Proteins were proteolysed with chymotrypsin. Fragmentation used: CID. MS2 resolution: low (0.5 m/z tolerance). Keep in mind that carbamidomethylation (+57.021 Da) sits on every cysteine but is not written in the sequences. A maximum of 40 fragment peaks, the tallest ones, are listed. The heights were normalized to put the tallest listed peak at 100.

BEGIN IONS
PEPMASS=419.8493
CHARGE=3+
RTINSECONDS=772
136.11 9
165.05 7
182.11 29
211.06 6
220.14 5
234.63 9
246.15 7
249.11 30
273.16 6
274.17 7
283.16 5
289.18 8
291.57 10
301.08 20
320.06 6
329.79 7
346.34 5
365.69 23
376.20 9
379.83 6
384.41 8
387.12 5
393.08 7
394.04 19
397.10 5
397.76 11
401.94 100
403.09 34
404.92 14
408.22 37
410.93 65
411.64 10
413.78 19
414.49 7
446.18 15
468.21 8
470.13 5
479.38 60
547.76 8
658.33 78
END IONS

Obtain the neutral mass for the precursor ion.
Multiplying (m/z − 1.00728) by 3 gives a neutral mass of 1256.526 Da.

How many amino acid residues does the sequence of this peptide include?
A total of 10 residues.

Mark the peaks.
{"136.11": "immonium Y", "234.63": "y4++", "273.16": "a2", "274.17": "b4++", "291.57": "y5++", "301.08": "b2", "365.69": "y9+++", "468.21": "y4", "479.38": "y8++", "547.76": "y9++"}

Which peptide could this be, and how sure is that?
YHDMENPKSH, probability 0.99